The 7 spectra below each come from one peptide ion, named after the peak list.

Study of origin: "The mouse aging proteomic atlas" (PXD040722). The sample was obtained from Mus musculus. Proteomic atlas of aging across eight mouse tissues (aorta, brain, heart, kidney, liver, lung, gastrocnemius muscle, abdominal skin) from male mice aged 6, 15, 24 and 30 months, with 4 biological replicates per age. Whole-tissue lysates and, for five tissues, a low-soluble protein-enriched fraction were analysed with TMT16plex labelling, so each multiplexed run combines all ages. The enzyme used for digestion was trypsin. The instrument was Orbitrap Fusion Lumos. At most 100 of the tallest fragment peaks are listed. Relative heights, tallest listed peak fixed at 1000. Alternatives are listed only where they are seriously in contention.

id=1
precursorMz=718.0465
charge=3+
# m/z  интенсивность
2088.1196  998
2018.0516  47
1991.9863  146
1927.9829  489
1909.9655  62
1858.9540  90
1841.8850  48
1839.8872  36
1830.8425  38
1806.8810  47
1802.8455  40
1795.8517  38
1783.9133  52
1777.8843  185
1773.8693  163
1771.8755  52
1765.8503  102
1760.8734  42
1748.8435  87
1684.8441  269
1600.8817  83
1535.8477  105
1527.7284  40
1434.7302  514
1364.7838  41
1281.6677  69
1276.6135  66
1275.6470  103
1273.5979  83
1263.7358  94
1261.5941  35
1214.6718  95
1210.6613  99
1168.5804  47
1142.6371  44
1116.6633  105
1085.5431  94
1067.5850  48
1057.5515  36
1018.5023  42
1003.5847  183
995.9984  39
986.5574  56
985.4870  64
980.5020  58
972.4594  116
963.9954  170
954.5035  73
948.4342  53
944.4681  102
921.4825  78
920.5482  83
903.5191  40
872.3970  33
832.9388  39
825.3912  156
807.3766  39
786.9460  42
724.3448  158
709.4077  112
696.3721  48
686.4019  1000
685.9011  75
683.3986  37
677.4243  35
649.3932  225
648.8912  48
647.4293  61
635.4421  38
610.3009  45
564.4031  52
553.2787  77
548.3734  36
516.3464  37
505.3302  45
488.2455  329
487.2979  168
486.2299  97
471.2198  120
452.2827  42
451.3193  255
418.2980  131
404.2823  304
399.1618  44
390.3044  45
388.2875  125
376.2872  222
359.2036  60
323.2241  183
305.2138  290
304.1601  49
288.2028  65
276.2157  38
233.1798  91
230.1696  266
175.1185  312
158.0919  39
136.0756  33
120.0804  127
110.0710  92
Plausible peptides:
* [+304.2071]-VC[+45.9877]GNTFLM[+15.9949]K[+304.2071]PSER [probable, 90%]
Peaks accounted for:
| m/z | ion |
|---|---|
| 120.0804 | immonium F |
| 158.0919 | y1-NH3 |
| 175.1185 | y1 |
| 304.1601 | y2 |
| 305.2138 | whole tag |
| 376.2872 | a1 |
| 404.2823 | b1 |
| 471.2198 | y4-NH3 |
| 488.2455 | y4 |
| 553.2787 | b2 |
| 610.3009 | b3 |
| 724.3448 | b4 |
| 807.3766 | b5-H2O |
| 825.3912 | b5 |
| 832.9388 | b9(2+) |
| 903.5191 | y5-NH3 |
| 920.5482 | y5 |
| 944.4681 | a6 |
| 972.4594 | b6 |
| 980.5020 | b12-H2O(2+) |
| 1003.5847 | y6-CH4SO |
| 1057.5515 | a7 |
| 1067.5850 | y6 |
| 1085.5431 | b7 |
| 1116.6633 | y7-CH4SO |
| 1168.5804 | b8-CH4SO |
| 1263.7358 | y8-CH4SO |
| 1364.7838 | y9-CH4SO |
| 1535.8477 | y11-CH4SO |
| 1600.8817 | b9-CH4SO |
| 1684.8441 | y12-CH4SO |
| 1748.8435 | y12 |

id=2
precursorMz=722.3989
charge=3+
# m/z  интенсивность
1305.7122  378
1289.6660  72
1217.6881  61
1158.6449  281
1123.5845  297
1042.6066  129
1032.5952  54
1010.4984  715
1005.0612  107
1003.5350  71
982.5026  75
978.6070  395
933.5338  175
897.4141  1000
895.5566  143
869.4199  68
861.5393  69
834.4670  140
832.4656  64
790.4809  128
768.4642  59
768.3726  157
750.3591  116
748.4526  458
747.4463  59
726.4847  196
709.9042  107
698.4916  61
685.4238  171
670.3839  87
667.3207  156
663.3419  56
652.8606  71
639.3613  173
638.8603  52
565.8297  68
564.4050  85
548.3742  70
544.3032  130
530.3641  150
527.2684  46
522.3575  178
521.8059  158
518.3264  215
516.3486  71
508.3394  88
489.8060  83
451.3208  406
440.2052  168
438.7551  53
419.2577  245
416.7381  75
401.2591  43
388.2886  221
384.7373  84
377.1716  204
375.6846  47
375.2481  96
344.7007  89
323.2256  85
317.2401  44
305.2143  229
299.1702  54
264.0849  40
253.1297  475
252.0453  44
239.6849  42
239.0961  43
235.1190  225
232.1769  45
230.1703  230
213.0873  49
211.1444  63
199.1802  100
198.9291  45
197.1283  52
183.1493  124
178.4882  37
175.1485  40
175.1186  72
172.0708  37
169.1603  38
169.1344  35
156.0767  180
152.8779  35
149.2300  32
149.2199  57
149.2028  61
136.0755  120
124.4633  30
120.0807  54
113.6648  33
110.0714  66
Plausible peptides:
* [+304.2071]-NVC[+45.9877]TELLPIM[+15.9949]K[+304.2071]PH [probable, 90%]
Peaks accounted for:
| m/z | ion |
|---|---|
| 110.0714 | immonium H |
| 156.0767 | y1 |
| 235.1190 | y2-H2O |
| 253.1297 | y2 |
| 305.2143 | whole tag |
| 384.7373 | y4-CH4SO(2+) |
| 416.7381 | y4(2+) |
| 419.2577 | b1 |
| 489.8060 | y6-CH4SO(2+) |
| 518.3264 | b2 |
| 521.8059 | y6(2+) |
| 667.3207 | b3 |
| 750.3591 | b4-H2O |
| 768.3726 | b4 |
| 768.4642 | y4-CH4SO |
| 790.4809 | internal-PIM[+15.9949]K[+304.2071] |
| 832.4656 | y4 |
| 869.4199 | a5 |
| 897.4141 | b5 |
| 978.6070 | y6-CH4SO |
| 982.5026 | a6 |
| 1010.4984 | b6 |
| 1042.6066 | y6 |
| 1123.5845 | b7 |

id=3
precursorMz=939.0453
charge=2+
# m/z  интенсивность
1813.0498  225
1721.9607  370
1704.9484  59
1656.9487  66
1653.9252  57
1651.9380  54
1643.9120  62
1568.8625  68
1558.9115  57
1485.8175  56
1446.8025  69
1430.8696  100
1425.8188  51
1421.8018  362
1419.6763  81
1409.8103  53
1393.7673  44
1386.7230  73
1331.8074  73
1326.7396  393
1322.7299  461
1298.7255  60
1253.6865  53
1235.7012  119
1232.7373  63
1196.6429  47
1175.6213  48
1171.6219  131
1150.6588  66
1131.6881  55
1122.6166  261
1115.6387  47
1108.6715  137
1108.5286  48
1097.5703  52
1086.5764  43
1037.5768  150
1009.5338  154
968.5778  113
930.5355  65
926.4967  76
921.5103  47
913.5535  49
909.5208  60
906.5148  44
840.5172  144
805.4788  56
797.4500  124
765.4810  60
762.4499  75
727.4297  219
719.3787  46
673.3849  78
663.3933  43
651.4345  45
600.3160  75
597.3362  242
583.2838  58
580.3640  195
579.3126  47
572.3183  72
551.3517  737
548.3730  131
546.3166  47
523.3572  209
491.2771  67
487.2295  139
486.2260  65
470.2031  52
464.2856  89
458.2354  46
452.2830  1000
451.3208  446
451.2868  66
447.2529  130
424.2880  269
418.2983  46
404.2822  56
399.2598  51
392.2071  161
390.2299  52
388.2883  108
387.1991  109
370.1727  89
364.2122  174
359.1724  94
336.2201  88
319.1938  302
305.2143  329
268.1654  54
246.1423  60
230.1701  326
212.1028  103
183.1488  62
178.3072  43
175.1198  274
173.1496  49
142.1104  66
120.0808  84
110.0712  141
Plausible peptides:
* (tmtpro)-FVPNFQLFEK(tmtpro) [secure, 99%]
Peaks accounted for:
| m/z | ion |
|---|---|
| 120.0808 | immonium F |
| 305.2143 | whole tag |
| 359.1724 | internal-PNF |
| 424.2880 | a1 |
| 451.3208 | y1 |
| 452.2830 | b1 |
| 487.2295 | internal-PNFQ |
| 523.3572 | a2 |
| 551.3517 | b2 |
| 580.3640 | y2 |
| 600.3160 | internal-PNFQL |
| 727.4297 | y3 |
| 762.4499 | b4 |
| 840.5172 | y4 |
| 909.5208 | b5 |
| 930.5355 | prec-NH3(2+) |
| 968.5778 | y5 |
| 1037.5768 | b6 |
| 1115.6387 | y6 |
| 1150.6588 | b7 |
| 1326.7396 | y8 |
| 1425.8188 | y9 |

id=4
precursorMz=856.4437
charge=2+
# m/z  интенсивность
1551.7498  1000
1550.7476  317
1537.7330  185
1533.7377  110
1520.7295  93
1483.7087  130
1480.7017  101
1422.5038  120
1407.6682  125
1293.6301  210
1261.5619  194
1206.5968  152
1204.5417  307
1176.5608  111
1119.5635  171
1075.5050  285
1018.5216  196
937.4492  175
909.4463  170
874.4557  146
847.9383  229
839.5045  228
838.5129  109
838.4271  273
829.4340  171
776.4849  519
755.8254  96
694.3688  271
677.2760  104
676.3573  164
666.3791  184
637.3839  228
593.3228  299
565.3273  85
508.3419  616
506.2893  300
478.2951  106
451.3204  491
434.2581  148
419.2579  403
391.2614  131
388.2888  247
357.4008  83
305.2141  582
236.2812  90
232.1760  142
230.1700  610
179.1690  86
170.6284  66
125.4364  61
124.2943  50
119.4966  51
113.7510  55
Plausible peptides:
* (tmtpro)-NSSTYW(diox)EGK(tmtpro) [probable, 90%]
Peaks accounted for:
| m/z | ion |
|---|---|
| 305.2141 | whole tag |
| 391.2614 | a1 |
| 419.2579 | b1 |
| 451.3204 | y1 |
| 478.2951 | a2 |
| 506.2893 | b2 |
| 508.3419 | y2 |
| 565.3273 | a3 |
| 593.3228 | b3 |
| 637.3839 | y3 |
| 666.3791 | a4 |
| 676.3573 | b4-H2O |
| 694.3688 | b4 |
| 838.4271 | y4-NH3 |
| 847.9383 | prec-NH3(2+) |
| 1018.5216 | y5 |
| 1075.5050 | b6 |
| 1119.5635 | y6 |
| 1204.5417 | b7 |
| 1206.5968 | y7 |
| 1261.5619 | b8 |
| 1293.6301 | y8 |

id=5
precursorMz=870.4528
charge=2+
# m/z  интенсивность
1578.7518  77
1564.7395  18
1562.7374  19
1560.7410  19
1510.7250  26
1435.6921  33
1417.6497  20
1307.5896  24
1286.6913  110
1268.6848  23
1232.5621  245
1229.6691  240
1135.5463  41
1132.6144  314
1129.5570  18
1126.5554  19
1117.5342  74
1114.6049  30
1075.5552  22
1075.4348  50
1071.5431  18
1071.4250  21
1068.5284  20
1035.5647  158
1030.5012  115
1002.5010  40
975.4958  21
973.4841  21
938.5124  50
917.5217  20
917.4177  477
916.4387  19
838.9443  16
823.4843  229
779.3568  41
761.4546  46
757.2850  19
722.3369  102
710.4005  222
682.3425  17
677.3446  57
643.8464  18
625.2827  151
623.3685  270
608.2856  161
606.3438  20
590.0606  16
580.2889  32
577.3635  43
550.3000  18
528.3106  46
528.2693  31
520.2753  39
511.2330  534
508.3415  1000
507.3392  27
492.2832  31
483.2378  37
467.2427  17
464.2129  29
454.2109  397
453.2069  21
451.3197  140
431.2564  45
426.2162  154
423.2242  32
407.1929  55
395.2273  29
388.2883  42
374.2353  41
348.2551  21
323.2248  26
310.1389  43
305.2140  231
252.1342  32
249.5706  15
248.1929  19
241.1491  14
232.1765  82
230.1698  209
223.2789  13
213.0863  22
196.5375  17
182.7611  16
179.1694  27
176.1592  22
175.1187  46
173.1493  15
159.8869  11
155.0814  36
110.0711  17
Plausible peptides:
* [+304.2071]-C[+45.9877]GPPPDISN[+0.9840]GK[+304.2071] [probable, 90%]
Peaks accounted for:
| m/z | ion |
|---|---|
| 155.0814 | internal-GP |
| 213.0863 | internal-PD |
| 252.1342 | internal-GPP |
| 305.2140 | whole tag |
| 310.1389 | internal-PPD |
| 407.1929 | internal-PPPD |
| 423.2242 | internal-PPDI |
| 426.2162 | a1 |
| 451.3197 | y1 |
| 454.2109 | b1 |
| 483.2378 | a2 |
| 508.3415 | y2 |
| 511.2330 | b2 |
| 520.2753 | internal-PPPDI |
| 580.2889 | a3 |
| 606.3438 | y3-NH3 |
| 608.2856 | b3 |
| 623.3685 | y3 |
| 625.2827 | internal-PPDISN[+0.9840] |
| 643.8464 | y10(2+) |
| 710.4005 | y4 |
| 823.4843 | y5 |
| 917.4177 | b6 |
| 938.5124 | y6 |
| 1002.5010 | a7 |
| 1030.5012 | b7 |
| 1035.5647 | y7 |
| 1114.6049 | y8-H2O |
| 1117.5342 | b8 |
| 1132.6144 | y8 |
| 1229.6691 | y9 |
| 1232.5621 | b9 |
| 1268.6848 | y10-H2O |
| 1286.6913 | y10 |

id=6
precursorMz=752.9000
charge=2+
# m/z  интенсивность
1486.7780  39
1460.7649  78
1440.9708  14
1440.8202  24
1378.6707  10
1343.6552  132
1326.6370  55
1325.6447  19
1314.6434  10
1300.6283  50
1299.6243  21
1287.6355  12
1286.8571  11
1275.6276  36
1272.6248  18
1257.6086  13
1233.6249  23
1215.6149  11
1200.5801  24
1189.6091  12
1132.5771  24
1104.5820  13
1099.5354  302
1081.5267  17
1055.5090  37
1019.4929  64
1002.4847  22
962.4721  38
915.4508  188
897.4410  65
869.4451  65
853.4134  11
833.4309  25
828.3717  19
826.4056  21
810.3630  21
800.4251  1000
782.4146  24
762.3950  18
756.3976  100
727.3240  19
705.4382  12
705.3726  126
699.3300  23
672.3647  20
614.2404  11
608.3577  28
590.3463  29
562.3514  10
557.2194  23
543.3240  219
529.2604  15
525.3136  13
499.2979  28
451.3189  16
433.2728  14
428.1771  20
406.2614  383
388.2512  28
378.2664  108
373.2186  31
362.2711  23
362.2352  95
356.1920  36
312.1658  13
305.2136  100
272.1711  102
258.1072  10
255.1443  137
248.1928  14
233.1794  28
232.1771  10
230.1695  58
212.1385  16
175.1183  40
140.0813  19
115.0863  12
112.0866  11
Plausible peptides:
* (tmtpro)-TPSN(deam)GAEGLTPR [secure, 99%]
Peaks accounted for:
| m/z | ion |
|---|---|
| 112.0866 | immonium R-NH3 |
| 175.1183 | y1 |
| 255.1443 | y2-NH3 |
| 258.1072 | internal-GAE |
| 272.1711 | y2 |
| 305.2136 | whole tag |
| 356.1920 | y3-NH3 |
| 373.2186 | y3 |
| 378.2664 | a1 |
| 406.2614 | b1 |
| 428.1771 | internal-PSN(deam)GA |
| 525.3136 | y5-H2O |
| 543.3240 | y5 |
| 557.2194 | internal-PSN(deam)GAE |
| 562.3514 | a3 |
| 590.3463 | b3 |
| 672.3647 | y6 |
| 705.3726 | b4 |
| 762.3950 | b5 |
| 782.4146 | y8-H2O |
| 800.4251 | y8 |
| 833.4309 | b6 |
| 897.4410 | y9-H2O |
| 915.4508 | y9 |
| 962.4721 | b7 |
| 1002.4847 | y10 |
| 1019.4929 | b8 |
| 1081.5267 | y11-H2O |
| 1099.5354 | y11 |
| 1104.5820 | a9 |
| 1132.5771 | b9 |
| 1215.6149 | b10-H2O |
| 1233.6249 | b10 |

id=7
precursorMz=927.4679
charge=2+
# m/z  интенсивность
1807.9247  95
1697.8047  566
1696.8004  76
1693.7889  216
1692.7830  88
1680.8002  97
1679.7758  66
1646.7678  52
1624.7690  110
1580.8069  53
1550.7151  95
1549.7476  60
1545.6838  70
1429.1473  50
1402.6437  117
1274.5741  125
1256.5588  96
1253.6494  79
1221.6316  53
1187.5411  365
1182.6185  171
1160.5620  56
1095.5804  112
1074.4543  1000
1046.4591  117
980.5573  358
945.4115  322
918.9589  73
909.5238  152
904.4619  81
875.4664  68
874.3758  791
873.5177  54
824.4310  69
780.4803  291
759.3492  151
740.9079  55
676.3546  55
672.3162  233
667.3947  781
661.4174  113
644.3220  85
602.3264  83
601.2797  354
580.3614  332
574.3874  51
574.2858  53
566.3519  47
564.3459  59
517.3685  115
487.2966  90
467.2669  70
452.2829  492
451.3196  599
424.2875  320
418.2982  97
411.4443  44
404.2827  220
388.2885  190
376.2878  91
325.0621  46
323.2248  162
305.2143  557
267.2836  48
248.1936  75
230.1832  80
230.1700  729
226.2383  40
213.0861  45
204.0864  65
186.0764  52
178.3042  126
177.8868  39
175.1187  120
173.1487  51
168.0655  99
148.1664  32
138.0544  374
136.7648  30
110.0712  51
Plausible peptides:
* [+304.2071]-FC[+45.9877]ASDAEISEK[+304.2071] [probable, 90%]
Peaks accounted for:
| m/z | ion |
|---|---|
| 305.2143 | whole tag |
| 424.2875 | a1 |
| 451.3196 | y1 |
| 452.2829 | b1 |
| 580.3614 | y2 |
| 601.2797 | b2 |
| 644.3220 | a3 |
| 667.3947 | y3 |
| 672.3162 | b3 |
| 759.3492 | b4 |
| 780.4803 | y4 |
| 874.3758 | b5 |
| 909.5238 | y5 |
| 918.9589 | prec-NH3(2+) |
| 945.4115 | b6 |
| 980.5573 | y6 |
| 1046.4591 | a7 |
| 1074.4543 | b7 |
| 1095.5804 | y7 |
| 1182.6185 | y8 |
| 1187.5411 | b8 |
| 1253.6494 | y9 |
| 1256.5588 | b9-H2O |
| 1274.5741 | b9 |
| 1402.6437 | y10 |